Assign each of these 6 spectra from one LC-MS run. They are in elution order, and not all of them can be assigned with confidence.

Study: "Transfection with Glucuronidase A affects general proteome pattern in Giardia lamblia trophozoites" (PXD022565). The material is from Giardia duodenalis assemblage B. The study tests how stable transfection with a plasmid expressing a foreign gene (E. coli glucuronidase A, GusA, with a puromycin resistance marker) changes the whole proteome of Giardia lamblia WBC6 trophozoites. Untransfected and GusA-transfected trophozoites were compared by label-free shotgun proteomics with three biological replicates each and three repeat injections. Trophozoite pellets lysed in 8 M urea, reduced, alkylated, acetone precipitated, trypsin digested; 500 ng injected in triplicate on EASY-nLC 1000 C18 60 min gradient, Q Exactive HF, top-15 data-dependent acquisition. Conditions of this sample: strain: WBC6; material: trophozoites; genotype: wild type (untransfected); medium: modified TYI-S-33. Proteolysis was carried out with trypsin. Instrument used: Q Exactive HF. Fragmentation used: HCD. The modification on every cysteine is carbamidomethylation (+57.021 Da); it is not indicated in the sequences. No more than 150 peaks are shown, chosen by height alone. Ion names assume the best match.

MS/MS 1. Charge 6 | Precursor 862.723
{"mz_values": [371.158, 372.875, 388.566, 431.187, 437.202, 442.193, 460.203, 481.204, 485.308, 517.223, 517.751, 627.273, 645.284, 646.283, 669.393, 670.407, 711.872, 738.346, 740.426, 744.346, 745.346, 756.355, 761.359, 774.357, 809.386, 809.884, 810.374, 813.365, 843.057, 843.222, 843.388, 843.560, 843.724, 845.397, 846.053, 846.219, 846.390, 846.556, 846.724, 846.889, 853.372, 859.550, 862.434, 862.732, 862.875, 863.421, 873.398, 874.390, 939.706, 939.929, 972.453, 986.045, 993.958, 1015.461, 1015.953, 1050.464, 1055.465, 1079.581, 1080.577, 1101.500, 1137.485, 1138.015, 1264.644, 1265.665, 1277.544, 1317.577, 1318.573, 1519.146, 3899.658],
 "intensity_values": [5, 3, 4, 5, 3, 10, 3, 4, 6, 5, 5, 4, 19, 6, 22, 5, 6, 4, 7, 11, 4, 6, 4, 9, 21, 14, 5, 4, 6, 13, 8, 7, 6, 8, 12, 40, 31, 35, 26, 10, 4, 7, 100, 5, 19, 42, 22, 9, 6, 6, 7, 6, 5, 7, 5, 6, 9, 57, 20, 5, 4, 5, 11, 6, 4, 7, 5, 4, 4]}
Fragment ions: none made
Call: no peptide assigned
Precursor neutral mass: 5170.294 Da

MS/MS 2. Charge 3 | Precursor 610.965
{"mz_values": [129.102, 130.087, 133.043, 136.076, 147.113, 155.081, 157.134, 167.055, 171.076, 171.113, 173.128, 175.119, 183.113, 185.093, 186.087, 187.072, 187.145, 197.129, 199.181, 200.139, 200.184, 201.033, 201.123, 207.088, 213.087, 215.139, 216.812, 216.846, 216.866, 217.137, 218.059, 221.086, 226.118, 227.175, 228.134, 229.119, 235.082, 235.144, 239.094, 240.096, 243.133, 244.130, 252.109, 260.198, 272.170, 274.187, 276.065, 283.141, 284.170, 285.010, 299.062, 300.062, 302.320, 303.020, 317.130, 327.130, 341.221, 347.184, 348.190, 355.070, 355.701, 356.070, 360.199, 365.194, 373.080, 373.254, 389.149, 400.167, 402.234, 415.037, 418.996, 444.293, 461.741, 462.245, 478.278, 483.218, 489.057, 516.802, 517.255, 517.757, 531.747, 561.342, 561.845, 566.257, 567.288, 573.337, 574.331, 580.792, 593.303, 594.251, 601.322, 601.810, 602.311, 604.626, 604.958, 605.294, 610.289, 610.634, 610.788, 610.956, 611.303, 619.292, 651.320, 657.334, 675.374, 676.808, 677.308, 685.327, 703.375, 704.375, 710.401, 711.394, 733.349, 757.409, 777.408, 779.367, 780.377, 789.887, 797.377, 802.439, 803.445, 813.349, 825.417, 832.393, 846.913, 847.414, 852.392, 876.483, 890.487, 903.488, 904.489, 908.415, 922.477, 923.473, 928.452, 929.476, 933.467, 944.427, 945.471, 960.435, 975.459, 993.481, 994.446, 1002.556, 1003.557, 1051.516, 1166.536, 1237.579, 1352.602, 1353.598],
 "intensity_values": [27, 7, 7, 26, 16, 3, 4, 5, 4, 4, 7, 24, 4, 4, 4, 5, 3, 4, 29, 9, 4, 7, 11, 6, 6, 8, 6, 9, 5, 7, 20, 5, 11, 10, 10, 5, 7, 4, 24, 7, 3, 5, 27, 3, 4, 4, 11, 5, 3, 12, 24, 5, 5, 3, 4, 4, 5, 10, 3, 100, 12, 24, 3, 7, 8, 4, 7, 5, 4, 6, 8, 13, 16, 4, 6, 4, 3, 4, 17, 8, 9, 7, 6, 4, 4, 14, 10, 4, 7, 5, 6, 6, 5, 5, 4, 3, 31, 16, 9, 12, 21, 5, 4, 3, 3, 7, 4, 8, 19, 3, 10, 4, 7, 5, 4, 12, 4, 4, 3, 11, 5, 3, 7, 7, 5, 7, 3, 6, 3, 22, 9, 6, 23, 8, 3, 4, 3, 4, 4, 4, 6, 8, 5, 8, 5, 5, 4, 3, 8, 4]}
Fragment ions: 175.119 y(1) +R, 274.187 y(2) +V, 373.254 y(3) +V, 444.293 y(4) +A, 573.337 y(5) +E, 710.401 y(6) +H, 355.701 y(6)^2+, 825.417 y(7) +D, 922.477 y(8) +P, 461.741 y(8)^2+, 1051.516 y(9) +E, 1166.536 y(10) +D, 1237.579 y(11) +A, 619.292 y(11)^2+, 1352.602 y(12) +D, 676.808 y(12)^2+, 733.349 y(13)^2+ +I, 789.887 y(14)^2+ +L, 846.913 y(15)^2+ +N, 252.109 b(2) +HN, 365.194 b(3) +L, 478.278 b(4) +I, 593.303 b(5) +D, 779.367 b(7) +AD, 908.415 b(8) +E, 517.255 y(9)-18^2+, 235.082 b(2)-17, 347.184 b(3)-18, 604.626 parent-18^3+, 610.634 parent^3+, 341.221 internal NLI, 348.190 b(3)-18 isotope, 462.245 y(8)^2+ isotope, 517.757 y(9)-18^2+ isotope, 604.958 parent-18^3+ isotope, 605.294 parent-18^3+ 2nd isotope, 677.308 y(12)^2+ isotope, 780.377 b(7) isotope, 847.414 y(15)^2+ isotope, 923.473 y(8) isotope, 1353.598 y(12) isotope
Call: HNLIDADEPDHEAVVR isolated at M+1
Match confidence: fairly high
Precursor neutral mass: 1829.873 Da (M+1 peak)
Order not fixed by the main ion series: none

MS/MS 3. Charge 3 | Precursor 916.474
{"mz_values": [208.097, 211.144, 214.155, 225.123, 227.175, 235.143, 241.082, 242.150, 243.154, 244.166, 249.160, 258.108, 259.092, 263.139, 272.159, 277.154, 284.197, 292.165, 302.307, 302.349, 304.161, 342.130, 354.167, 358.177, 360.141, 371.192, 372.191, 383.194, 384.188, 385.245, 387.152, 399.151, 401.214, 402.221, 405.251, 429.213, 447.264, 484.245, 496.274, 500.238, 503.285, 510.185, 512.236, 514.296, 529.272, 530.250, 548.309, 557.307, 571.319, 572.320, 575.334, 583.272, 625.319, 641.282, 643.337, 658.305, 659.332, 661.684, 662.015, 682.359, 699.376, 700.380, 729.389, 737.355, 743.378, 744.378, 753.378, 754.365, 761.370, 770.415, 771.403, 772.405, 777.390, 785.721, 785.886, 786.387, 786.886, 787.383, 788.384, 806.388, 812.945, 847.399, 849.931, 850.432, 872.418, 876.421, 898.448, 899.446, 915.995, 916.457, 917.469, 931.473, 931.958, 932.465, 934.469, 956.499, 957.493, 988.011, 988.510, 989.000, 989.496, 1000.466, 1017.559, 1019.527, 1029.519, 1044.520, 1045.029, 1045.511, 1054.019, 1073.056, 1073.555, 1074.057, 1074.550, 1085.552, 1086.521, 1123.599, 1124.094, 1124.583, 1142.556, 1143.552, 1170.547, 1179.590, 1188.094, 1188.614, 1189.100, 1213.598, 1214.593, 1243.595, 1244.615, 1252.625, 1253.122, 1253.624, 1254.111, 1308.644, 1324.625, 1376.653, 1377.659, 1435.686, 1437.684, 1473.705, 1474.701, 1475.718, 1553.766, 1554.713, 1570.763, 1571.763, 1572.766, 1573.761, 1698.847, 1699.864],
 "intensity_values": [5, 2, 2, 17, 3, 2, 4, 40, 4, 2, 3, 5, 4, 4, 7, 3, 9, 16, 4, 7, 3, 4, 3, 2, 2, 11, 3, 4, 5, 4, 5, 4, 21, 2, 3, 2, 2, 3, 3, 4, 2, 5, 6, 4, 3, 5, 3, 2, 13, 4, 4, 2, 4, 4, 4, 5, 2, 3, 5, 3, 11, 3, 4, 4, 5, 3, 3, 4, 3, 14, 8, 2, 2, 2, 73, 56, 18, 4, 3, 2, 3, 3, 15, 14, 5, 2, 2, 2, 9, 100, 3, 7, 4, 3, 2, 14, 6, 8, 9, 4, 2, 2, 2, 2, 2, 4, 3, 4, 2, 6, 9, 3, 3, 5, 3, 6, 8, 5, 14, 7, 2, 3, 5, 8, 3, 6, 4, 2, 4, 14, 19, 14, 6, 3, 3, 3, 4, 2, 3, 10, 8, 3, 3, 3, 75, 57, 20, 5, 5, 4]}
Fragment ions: none made
Call: unidentified
Precursor neutral mass: 2746.400 Da

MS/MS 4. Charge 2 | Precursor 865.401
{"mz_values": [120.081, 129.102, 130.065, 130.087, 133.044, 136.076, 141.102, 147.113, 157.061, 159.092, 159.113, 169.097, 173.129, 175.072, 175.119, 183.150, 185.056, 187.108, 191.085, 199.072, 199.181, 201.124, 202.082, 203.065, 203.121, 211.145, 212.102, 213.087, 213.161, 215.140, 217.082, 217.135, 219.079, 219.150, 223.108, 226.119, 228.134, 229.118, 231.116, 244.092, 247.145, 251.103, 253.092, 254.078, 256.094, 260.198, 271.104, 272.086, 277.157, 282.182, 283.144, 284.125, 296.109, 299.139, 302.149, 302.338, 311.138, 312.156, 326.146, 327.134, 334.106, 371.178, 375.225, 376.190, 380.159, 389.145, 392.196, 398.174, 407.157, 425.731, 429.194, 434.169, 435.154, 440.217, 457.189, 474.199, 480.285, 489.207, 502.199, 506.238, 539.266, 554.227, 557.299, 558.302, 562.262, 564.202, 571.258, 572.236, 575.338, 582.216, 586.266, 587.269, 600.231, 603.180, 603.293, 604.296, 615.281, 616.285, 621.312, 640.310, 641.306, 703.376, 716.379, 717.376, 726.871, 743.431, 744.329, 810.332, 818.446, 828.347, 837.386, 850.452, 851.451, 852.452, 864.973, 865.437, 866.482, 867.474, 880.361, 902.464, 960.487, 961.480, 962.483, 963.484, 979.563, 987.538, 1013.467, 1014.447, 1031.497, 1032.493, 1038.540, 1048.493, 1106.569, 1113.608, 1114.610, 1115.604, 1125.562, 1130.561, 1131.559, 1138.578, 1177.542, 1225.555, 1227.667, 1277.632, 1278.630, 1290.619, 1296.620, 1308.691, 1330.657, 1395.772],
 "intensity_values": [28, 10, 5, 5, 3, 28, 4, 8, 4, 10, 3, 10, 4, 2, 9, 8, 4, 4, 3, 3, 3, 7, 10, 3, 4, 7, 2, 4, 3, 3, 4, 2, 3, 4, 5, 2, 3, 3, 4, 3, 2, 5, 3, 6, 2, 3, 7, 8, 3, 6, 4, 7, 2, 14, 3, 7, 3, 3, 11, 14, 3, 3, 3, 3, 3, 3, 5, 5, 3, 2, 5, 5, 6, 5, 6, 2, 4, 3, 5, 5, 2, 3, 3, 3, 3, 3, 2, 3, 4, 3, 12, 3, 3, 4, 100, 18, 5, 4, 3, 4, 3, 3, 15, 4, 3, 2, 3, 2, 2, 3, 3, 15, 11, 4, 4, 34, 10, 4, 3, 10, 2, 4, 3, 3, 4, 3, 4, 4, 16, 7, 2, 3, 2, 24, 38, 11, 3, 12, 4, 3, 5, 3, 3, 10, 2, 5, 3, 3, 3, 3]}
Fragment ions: none made
Call: no reliable match
Precursor neutral mass: 1728.787 Da

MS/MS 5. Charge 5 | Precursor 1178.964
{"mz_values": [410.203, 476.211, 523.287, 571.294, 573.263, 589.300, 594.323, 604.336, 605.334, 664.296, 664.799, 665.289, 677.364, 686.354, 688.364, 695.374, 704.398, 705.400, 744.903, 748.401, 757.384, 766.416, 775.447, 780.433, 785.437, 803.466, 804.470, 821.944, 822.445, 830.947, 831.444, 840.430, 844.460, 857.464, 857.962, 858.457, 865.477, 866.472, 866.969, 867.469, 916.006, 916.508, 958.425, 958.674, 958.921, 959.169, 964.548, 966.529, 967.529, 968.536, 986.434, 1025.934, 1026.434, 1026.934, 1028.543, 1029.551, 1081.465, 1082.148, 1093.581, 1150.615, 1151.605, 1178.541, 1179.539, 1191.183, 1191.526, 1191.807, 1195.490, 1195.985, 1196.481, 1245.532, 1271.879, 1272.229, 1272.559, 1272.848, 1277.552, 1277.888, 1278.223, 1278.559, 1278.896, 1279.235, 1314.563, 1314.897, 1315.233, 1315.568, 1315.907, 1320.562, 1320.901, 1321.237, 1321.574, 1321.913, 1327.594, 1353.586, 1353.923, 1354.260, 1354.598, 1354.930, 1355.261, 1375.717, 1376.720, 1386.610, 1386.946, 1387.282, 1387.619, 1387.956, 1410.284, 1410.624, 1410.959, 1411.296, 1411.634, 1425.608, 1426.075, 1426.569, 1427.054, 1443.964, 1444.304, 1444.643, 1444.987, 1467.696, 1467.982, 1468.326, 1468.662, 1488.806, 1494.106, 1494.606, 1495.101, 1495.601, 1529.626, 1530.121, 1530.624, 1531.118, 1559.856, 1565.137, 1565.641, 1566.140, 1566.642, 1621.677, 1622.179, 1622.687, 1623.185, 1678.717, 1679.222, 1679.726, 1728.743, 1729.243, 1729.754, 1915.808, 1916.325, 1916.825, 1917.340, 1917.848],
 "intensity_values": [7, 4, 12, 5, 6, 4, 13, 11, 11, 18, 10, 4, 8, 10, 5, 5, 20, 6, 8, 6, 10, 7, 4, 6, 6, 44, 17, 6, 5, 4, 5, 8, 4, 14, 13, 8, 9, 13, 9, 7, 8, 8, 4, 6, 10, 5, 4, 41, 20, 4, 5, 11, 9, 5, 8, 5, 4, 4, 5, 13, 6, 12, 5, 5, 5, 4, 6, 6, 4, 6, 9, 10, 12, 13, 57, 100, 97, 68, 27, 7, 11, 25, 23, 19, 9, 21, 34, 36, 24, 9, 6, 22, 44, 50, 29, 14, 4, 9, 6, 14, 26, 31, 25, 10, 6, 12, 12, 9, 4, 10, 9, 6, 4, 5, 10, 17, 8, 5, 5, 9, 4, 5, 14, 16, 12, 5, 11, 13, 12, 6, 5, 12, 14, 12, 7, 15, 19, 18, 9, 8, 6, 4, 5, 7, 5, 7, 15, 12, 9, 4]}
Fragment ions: none made
Call: no peptide assigned
Precursor neutral mass: 5889.784 Da

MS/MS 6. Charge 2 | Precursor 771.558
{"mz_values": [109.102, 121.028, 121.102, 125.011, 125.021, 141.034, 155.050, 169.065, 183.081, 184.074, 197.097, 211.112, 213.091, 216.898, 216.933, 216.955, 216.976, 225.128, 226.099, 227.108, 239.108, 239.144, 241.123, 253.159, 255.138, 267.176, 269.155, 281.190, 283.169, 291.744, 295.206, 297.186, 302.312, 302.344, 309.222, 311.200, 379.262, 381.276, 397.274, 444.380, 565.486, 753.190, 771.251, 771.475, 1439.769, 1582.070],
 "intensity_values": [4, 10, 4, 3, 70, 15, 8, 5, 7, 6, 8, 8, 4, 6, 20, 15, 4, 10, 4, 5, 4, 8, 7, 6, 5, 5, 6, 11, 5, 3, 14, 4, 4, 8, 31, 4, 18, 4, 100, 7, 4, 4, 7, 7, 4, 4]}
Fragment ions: none made
Call: none found
Precursor neutral mass: 1541.101 Da